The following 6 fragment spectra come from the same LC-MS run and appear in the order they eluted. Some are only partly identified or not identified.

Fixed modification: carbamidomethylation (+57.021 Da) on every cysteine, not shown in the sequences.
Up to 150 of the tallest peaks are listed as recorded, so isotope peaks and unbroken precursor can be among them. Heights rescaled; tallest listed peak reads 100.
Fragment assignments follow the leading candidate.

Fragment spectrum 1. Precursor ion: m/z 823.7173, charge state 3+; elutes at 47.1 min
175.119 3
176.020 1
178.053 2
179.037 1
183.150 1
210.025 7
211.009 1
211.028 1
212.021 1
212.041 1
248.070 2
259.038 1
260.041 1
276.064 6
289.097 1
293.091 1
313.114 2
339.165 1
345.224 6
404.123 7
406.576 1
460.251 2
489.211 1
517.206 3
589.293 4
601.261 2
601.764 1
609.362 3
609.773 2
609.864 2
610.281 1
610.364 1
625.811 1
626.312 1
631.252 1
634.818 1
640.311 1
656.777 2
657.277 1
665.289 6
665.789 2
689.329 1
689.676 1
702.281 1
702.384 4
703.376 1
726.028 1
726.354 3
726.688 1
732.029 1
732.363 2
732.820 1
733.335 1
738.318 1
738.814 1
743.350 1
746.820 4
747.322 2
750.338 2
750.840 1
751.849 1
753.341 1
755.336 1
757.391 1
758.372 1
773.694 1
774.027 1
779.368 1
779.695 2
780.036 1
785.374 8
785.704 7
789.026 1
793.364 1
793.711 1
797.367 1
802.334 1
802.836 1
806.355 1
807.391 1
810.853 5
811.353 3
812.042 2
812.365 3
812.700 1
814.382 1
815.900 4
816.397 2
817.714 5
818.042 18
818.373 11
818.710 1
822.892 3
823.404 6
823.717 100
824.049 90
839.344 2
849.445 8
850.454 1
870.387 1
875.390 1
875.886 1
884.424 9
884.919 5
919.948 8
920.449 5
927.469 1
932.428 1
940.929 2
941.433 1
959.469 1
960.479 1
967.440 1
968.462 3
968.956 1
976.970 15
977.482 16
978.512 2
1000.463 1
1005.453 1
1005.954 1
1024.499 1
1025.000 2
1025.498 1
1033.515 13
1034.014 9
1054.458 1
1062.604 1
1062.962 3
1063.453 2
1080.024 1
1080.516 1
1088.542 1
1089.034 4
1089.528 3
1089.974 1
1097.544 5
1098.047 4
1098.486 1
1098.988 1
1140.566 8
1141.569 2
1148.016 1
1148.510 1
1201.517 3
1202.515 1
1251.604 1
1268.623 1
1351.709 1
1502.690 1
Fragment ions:
175.119 → y1
248.070 → a2
276.064 → b2
289.097 → int. CQ
345.224 → y3
404.123 → b3
460.251 → y4
489.211 → a4
517.206 → b4
589.293 → y5
601.261 → b10^2
601.764 → b10^2 M+1
625.811 → y10-H2O^2
626.312 → y10-H2O^2 M+1
631.252 → b5
634.818 → y10^2
656.777 → b11-NH3^2
657.277 → b11-NH3^2 M+1
665.289 → b11^2
665.789 → b11^2 M+1
702.281 → b6
702.384 → y6
732.029 → y18^3
732.363 → y18^3 M+1
746.820 → b12^2
747.322 → b12^2 M+1
751.849 → y12^2
785.374 → y19^3
785.704 → y19^3 M+1
802.334 → b13-NH3^2
802.836 → b13-NH3^2 M+1
807.391 → y13-NH3^2
810.853 → b13^2
811.353 → a7
815.900 → y13^2
816.397 → y13^2 M+1
817.714 → precursor-H2O^3
818.042 → precursor-NH3^3
818.373 → precursor-NH3^3 M+1
818.710 → precursor-NH3^3 M+2
823.717 → precursor^3
824.049 → precursor^3 M+1
839.344 → b7
849.445 → y7
850.454 → y7 M+1
875.390 → b14-H2O^2
875.886 → b14-H2O^2 M+1
884.424 → y14^2
884.919 → y14^2 M+1
919.948 → y15^2
920.449 → y15^2 M+1
940.929 → b15^2
941.433 → b15^2 M+1
960.479 → y8-NH3
967.440 → b8
968.462 → y16-NH3^2
968.956 → y16-NH3^2 M+1
976.970 → y16^2
1005.453 → b16^2
1005.954 → b16^2 M+1
1024.499 → y17-H2O^2
1025.000 → y17-NH3^2
1025.498 → y17-NH3^2 M+1
1033.515 → y17^2
1034.014 → y17^2 M+1
1054.458 → b17-NH3^2
1062.962 → b17^2
1088.542 → y18-H2O^2
1089.034 → y18-NH3^2
1089.528 → y18-NH3^2 M+1
1089.974 → b18-NH3^2
1097.544 → y18^2
1098.047 → y18^2 M+1
1098.486 → b18^2
1098.988 → b18^2 M+1
1140.566 → y9
1141.569 → y9 M+1
1148.016 → b19^2
1148.510 → b19^2 M+1
1201.517 → b10
1202.515 → b10 M+1
1251.604 → y10-NH3
1268.623 → y10
1502.690 → y12
Candidate: DCQLNAHKD(-18.01)HQYQFLEDAVR
Reliability: 90%

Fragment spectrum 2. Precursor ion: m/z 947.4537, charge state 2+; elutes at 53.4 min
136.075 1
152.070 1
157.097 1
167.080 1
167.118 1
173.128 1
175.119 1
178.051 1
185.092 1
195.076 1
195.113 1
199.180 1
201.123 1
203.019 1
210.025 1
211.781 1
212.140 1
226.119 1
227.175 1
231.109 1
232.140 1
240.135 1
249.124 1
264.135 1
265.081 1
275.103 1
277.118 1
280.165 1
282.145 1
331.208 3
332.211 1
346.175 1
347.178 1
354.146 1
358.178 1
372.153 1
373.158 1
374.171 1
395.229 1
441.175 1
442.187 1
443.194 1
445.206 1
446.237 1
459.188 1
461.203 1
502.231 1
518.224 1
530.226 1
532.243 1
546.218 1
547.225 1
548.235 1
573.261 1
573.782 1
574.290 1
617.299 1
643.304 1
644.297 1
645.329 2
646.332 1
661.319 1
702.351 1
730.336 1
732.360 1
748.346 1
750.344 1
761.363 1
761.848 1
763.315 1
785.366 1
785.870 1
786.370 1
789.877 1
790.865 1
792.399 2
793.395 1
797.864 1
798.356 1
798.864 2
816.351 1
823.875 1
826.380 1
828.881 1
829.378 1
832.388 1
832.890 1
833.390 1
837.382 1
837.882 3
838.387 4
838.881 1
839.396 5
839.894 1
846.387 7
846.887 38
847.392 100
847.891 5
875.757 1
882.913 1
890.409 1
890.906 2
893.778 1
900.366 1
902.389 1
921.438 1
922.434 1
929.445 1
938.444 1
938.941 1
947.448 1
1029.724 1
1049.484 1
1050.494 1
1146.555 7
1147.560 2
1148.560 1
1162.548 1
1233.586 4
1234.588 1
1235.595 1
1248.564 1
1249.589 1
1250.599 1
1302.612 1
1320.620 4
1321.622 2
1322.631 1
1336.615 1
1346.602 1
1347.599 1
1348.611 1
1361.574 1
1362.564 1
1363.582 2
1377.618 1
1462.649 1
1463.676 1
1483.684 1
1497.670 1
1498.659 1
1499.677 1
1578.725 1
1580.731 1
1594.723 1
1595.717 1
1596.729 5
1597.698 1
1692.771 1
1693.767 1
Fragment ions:
136.075 → immonium Y
157.097 → int. VG
167.080 → int. SP-H2O
173.128 → a2
175.119 → y1
185.092 → int. SP
201.123 → b2
226.119 → int. PQ
232.140 → y2
249.124 → int. P(+15.99)Y-CO
277.118 → int. P(+15.99)Y
280.165 → b3-H2O
331.208 → y3
332.211 → y3 M+1
374.171 → int. PP(+15.99)Y
446.237 → y4
461.203 → int. SPP(+15.99)Y
502.231 → int. PQEF
548.235 → int. PP(+15.99)YSS
573.782 → y10^2
574.290 → b5
617.299 → y11^2
643.304 → b6-H2O
645.329 → y6
646.332 → y6 M+1
661.319 → b6
730.336 → b7-H2O
748.346 → b7
792.399 → y7
793.395 → y7 M+1
798.864 → y14^2
838.387 → y15-H2O^2
838.881 → y15-H2O^2 M+1
847.392 → y15^2
847.891 → y15^2 M+1
890.906 → y16^2
921.438 → y8
922.434 → y8 M+1
938.444 → precursor-H2O^2
938.941 → precursor-H2O^2 M+1
947.448 → precursor^2
1146.555 → y10
1147.560 → y10 M+1
1148.560 → y10 M+2
1233.586 → y11
1234.588 → y11 M+1
1235.595 → y11 M+2
1320.620 → b12
1321.622 → b12 M+1
1322.631 → b12 M+2
1483.684 → y13
1578.725 → y14-H2O
1596.729 → y14
1693.767 → y15
Candidate: LSPP(+15.99)YSSPQEFAQDVGR
Reliability: 50%

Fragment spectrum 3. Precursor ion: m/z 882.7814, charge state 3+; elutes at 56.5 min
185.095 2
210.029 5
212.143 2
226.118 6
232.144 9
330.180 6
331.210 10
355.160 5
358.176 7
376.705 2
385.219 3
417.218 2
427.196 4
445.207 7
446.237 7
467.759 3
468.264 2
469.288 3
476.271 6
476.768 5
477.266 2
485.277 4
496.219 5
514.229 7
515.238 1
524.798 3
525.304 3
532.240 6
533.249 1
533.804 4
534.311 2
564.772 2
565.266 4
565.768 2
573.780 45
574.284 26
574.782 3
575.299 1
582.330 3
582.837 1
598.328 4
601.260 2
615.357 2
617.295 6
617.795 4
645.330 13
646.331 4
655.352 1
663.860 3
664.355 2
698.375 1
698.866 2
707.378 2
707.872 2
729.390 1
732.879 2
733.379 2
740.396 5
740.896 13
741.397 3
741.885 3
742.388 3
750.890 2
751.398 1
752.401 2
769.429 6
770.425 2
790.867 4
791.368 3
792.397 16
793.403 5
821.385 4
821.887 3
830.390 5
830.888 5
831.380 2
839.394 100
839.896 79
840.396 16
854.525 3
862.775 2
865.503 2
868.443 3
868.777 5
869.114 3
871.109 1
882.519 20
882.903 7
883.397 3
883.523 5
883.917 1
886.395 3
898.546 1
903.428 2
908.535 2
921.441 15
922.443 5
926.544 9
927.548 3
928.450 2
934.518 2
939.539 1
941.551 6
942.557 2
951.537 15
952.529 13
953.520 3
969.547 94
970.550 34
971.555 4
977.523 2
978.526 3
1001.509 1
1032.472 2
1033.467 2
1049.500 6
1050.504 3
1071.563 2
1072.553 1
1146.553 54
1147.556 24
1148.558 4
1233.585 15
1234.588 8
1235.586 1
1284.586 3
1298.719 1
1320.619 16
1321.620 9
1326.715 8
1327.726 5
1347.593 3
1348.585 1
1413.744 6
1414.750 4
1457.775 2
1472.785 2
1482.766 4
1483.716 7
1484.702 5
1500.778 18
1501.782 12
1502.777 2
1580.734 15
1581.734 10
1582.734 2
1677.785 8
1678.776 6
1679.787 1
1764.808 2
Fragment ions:
226.118 → int. PQ
331.210 → y3
355.160 → int. PQE
358.176 → int. PPY
376.705 → b6-NH3^2
385.219 → b6^2
445.207 → int. SPPY
446.237 → y4
469.288 → b4
476.271 → b8-H2O^2
476.768 → b8-H2O^2 M+1
477.266 → b8-H2O^2 M+2
485.277 → b8^2
524.798 → b9-H2O^2
525.304 → b9-H2O^2 M+1
532.240 → int. PPYSS
533.804 → b9^2
564.772 → y10-H2O^2
565.266 → y10-NH3^2
565.768 → y10-NH3^2 M+1
573.780 → y10^2
574.284 → y10^2 M+1
574.782 → y10^2 M+2
582.330 → b10^2
582.837 → b10^2 M+1
598.328 → b5
617.295 → y11^2
617.795 → y11^2 M+1
645.330 → y6
646.331 → y6 M+1
655.352 → b11-NH3^2
663.860 → b11^2
698.375 → b12-H2O^2
698.866 → b12-NH3^2
707.378 → b12^2
741.885 → b13-H2O^2
742.388 → b13-H2O^2 M+1
750.890 → b13^2
751.398 → b13^2 M+1
752.401 → b6-NH3
769.429 → b6
790.867 → y14^2
791.368 → y14^2 M+1
792.397 → y7
793.403 → y7 M+1
830.390 → y15-H2O^2
830.888 → y15-H2O^2 M+1
839.394 → y15^2
839.896 → y15^2 M+1
840.396 → y15^2 M+2
903.428 → y8-H2O
921.441 → y8
922.443 → y8 M+1
941.551 → a8
942.557 → a8 M+1
951.537 → b8-H2O
969.547 → b8
970.550 → b8 M+1
971.555 → b8 M+2
1001.509 → b17^2
1032.472 → y9-NH3
1033.467 → y9-NH3 M+1
1049.500 → y9
1050.504 → y9 M+1
1146.553 → y10
1147.556 → y10 M+1
1148.558 → y10 M+2
1233.585 → y11
1234.588 → y11 M+1
1235.586 → y11 M+2
1298.719 → a11
1320.619 → y12
1321.620 → y12 M+1
1326.715 → b11
1327.726 → b11 M+1
1413.744 → b12
1414.750 → b12 M+1
1472.785 → a13
1482.766 → b13-H2O
1500.778 → b13
1501.782 → b13 M+1
1502.777 → b13 M+2
1580.734 → y14
1581.734 → y14 M+1
1582.734 → y14 M+2
1677.785 → y15
1678.776 → y15 M+1
1679.787 → y15 M+2
1764.808 → y16
Candidate: ARLQEK(+43.01)LSPPYSSPQEFAQDVGR
Reliability: 90%

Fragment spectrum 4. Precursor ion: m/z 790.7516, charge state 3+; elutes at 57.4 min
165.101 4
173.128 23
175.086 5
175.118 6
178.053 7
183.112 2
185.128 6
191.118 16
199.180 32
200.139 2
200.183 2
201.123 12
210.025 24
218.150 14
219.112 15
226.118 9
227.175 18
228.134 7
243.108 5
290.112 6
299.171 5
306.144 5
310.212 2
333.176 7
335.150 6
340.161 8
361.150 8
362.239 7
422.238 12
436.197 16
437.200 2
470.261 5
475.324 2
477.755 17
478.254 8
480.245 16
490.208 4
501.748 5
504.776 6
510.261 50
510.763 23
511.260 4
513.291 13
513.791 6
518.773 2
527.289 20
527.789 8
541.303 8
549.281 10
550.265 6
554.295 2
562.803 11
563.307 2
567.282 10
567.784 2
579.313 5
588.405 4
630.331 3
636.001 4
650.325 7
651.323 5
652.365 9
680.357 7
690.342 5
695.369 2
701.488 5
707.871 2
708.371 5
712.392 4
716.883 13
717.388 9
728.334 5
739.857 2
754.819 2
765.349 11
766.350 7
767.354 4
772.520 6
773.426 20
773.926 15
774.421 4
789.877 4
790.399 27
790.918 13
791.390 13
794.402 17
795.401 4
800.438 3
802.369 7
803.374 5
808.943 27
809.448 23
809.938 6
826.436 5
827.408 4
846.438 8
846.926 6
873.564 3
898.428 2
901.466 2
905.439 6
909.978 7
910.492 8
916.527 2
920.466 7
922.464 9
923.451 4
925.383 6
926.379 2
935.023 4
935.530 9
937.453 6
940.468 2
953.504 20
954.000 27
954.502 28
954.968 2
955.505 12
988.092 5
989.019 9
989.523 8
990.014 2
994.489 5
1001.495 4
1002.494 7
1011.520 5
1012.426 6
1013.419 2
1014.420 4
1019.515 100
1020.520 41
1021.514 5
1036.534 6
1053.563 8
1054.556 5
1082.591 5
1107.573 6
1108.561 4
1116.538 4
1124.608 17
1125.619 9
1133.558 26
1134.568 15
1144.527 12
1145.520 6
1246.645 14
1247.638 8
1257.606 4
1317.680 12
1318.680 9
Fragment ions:
185.128 → int. AL
199.180 → a2
200.139 → y2-H2O
200.183 → a2 M+1
201.123 → y2-NH3
218.150 → y2
226.118 → int. PQ
227.175 → b2
228.134 → int. QV
243.108 → int. NQ
299.171 → int. QVA
333.176 → y3
340.161 → int. NPQ
470.261 → b5
477.755 → b9^2
478.254 → b9^2 M+1
480.245 → y4
501.748 → y9-NH3^2
510.261 → y9^2
510.763 → y9^2 M+1
511.260 → y9^2 M+2
518.773 → b10-NH3^2
527.289 → b10^2
527.789 → b10^2 M+1
541.303 → b6
554.295 → b11-NH3^2
562.803 → b11^2
563.307 → b11^2 M+1
567.282 → y10^2
567.784 → y10^2 M+1
579.313 → y5
680.357 → y6
695.369 → b7-NH3
712.392 → b7
794.402 → y7
795.401 → y7 M+1
826.436 → b8
905.439 → y8-NH3
922.464 → y8
1001.495 → y9-H2O
1002.494 → y9-NH3
1019.515 → y9
1020.520 → y9 M+1
1021.514 → y9 M+2
1036.534 → b10-NH3
1053.563 → b10
1107.573 → b11-NH3
1116.538 → y10-NH3
1124.608 → b11
1125.619 → b11 M+1
1133.558 → y10
1134.568 → y10 M+1
1246.645 → y11
1247.638 → y11 M+1
1317.680 → y12
1318.680 → y12 M+1
Candidate: LIGDAAK(+43.01)NQVALNPQNTVFDAK
Reliability: 90%

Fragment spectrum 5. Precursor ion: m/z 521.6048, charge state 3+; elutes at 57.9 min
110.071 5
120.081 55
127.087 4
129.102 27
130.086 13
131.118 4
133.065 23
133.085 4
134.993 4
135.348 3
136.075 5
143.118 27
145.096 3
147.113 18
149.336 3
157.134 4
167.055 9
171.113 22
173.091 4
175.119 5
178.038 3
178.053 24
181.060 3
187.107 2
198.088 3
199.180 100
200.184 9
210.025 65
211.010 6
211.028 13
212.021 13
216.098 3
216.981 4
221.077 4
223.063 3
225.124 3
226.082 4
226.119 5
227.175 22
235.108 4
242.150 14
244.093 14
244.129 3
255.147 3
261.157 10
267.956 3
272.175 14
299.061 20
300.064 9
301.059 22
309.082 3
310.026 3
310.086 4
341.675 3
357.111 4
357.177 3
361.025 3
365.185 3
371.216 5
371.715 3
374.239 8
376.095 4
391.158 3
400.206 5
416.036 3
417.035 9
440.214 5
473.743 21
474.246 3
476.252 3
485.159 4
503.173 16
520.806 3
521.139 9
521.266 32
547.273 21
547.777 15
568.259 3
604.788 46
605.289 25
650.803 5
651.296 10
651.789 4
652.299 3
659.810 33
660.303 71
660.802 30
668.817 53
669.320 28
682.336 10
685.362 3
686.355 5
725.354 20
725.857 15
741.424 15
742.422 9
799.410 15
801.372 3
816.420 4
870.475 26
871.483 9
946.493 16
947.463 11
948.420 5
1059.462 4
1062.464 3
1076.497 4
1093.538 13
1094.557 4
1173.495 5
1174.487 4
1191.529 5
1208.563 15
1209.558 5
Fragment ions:
120.081 → immonium F
129.102 → y1-H2O
130.086 → y1-NH3
147.113 → y1
199.180 → a2
200.184 → a2 M+1
216.098 → int. QD-CO
227.175 → b2
242.150 → int. LQ
244.093 → int. QD
244.129 → y2-NH3
261.157 → y2
357.177 → int. LQD
374.239 → y3
391.158 → int. QDF
400.206 → y7^2
473.743 → y8^2
474.246 → y8^2 M+1
547.273 → y9^2
547.777 → y9^2 M+1
604.788 → y10^2
605.289 → y10^2 M+1
659.810 → y11-H2O^2
660.303 → y11-NH3^2
660.802 → y11-NH3^2 M+1
668.817 → y11^2
669.320 → y11^2 M+1
685.362 → y6-NH3
725.354 → y12^2
725.857 → y12^2 M+1
799.410 → y7
1093.538 → y9
1191.529 → y10-NH3
1208.563 → y10
1209.558 → y10 M+1
Candidate: LLQDFFN(-17.03)GRDLNK
Reliability: 65%

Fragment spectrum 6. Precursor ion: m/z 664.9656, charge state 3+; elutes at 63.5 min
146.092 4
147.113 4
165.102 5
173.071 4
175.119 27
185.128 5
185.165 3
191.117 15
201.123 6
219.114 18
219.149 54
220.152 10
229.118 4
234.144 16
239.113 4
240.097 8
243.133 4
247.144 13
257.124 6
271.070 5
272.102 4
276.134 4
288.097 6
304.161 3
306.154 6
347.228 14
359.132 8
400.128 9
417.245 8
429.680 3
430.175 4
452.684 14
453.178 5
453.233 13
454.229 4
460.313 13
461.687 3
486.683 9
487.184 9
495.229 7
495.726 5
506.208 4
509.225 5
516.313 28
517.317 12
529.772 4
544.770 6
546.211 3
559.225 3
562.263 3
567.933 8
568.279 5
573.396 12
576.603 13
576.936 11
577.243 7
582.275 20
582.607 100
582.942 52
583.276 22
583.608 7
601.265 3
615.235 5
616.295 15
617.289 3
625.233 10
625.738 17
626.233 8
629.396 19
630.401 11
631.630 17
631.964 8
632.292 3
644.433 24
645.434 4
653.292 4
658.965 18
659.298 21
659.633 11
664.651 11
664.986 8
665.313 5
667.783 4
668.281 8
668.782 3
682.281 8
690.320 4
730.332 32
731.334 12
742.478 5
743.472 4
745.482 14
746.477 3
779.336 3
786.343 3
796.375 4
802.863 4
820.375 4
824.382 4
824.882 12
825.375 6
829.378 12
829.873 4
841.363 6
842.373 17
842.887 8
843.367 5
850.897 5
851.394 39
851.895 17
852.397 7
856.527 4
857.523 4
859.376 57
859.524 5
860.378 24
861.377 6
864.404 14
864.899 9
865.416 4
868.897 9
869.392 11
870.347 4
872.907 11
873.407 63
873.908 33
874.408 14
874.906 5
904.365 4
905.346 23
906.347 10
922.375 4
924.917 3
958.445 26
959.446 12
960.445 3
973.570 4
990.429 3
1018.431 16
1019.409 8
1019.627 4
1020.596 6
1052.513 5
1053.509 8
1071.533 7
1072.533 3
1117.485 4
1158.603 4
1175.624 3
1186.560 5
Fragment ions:
175.119 → y1
239.113 → b2-H2O
240.097 → b2-NH3
257.124 → b2
306.154 → y2
400.128 → b3-NH3
452.684 → b7-H2O^2
453.178 → b7-NH3^2
453.233 → y3
461.687 → b7^2
509.225 → b8-H2O^2
546.211 → b4-H2O
616.295 → y4
658.965 → precursor-H2O^3
659.298 → precursor-H2O^3 M+1
659.633 → precursor-H2O^3 M+2
730.332 → y5
731.334 → y5 M+1
841.363 → y6-H2O
859.376 → y6
860.378 → y6 M+1
861.377 → y6 M+2
868.897 → y13^2
869.392 → y13^2 M+1
904.365 → b7-H2O
905.346 → b7-NH3
906.347 → b7-NH3 M+1
922.375 → b7
958.445 → y7
959.446 → y7 M+1
960.445 → y7 M+2
1018.431 → b8-NH3
1053.509 → y8-H2O
1071.533 → y8
1072.533 → y8 M+1
1117.485 → b9-NH3
1186.560 → y9
Candidate: QQCFSK(+27.99)DIVENYFMR
Reliability: 60%
Also possible: QQCFS(+27.99)KDIVENYFMR - 30%
The peaks do not settle the modification site.

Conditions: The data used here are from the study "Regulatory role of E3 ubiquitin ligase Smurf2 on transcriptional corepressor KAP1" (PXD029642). Taxonomy: Homo sapiens. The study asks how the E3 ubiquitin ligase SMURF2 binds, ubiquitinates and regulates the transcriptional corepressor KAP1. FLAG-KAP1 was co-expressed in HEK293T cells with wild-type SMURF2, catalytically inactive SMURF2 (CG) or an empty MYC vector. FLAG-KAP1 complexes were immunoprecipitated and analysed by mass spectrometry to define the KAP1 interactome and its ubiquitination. Sample details: strain: HEK293T; material: cells; genotype: FLAG-KAP1 overexpression. The protease here was trypsin. Data were collected with HCD fragmentation on Q Exactive.